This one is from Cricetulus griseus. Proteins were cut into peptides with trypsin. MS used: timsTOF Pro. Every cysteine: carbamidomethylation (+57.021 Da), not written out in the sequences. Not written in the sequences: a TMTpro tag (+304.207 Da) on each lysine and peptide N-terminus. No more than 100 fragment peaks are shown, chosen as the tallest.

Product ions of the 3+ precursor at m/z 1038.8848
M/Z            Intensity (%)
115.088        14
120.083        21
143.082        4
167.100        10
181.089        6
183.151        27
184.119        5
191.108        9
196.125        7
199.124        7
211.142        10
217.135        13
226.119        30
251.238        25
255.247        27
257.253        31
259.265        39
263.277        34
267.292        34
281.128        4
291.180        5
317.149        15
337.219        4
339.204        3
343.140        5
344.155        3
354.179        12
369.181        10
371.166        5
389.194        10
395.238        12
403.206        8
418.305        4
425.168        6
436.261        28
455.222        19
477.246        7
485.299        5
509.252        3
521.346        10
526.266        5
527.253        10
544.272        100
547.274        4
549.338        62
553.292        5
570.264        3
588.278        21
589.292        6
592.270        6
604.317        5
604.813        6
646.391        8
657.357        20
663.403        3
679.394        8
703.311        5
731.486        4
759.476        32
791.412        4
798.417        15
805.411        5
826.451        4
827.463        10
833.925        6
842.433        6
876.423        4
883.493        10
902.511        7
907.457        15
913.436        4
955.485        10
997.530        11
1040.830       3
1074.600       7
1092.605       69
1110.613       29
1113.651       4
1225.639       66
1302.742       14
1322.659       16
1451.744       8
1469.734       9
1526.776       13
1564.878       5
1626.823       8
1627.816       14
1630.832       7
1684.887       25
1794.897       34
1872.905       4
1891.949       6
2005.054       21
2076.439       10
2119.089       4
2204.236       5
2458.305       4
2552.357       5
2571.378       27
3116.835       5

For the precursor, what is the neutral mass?
It is 3113.633 Da, since (m/z − 1.00728) × 3 gives that value.

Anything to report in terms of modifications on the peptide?
None to report.

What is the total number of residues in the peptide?
Residues: 27.

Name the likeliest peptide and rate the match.
LSSSFGNLDPFGTGQPLPPLQIPQQTA
Posterior probability: 0.99

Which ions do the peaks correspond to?
Imm-F: 120.083
int QPL: 339.204
int GTGQ: 344.155
int PQQ: 354.179
b_1: 418.305
int PQQT: 455.222
y_5-18: 526.266
y_5-17: 527.253
y_5: 544.272
int PPLQI: 549.338
int PFGTGQ: 588.278
int PLPPLQ: 646.391
y_6: 657.357
b_4: 679.394
b_5: 826.451
b_6: 883.493
b_7: 997.530
y_10-18: 1074.600
y_10: 1092.605
b_8: 1110.613
b_9: 1225.639
y_12: 1302.742
b_11-18: 1451.744
b_12: 1526.776
b_13: 1627.816
b_15-18: 1794.897
b_16-18: 1891.949
y_19: 2005.054
b_21: 2458.305
b_22: 2571.378